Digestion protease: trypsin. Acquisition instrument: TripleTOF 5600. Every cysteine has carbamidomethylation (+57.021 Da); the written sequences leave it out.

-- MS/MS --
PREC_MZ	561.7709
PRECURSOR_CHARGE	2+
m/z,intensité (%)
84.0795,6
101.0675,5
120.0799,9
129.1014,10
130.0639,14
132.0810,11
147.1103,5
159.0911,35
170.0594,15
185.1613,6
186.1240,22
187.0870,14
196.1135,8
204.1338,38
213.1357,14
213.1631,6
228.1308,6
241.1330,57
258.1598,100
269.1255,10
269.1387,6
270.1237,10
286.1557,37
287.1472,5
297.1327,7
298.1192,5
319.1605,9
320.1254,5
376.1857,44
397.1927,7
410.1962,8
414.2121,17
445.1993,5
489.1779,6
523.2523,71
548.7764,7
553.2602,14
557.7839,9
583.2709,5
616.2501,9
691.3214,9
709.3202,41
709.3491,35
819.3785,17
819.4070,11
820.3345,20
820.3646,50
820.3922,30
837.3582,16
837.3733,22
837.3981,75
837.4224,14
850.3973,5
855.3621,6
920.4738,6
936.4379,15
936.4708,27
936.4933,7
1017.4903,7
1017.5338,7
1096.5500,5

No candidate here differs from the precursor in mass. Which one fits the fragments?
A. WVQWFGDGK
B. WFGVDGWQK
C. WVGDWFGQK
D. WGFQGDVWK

A fits best.

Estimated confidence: 99%
What each peak is: 147.1103 y1+, 204.1338 y2+, 319.1605 y3+, 376.1857 y4+, 523.2523 y5+, 709.3202 y6+, 837.3981 y7+, 936.4708 y8+, 286.1557 b2+, 414.2121 b3+, 129.1014 y1-H2O+, 186.1240 y2-H2O+, 691.3214 y6-H2O+, 819.3785 y7-H2O+, 820.3646 y7-NH3+, 410.1962 y7-H2O++, 397.1927 b3-NH3+, 583.2709 b4-NH3+, 258.1598 a2+, 553.2602 precursor-NH3++, 320.1254 FGD internal, 84.0795 immonium K-NH3, 120.0799 immonium F, 159.0911 immonium W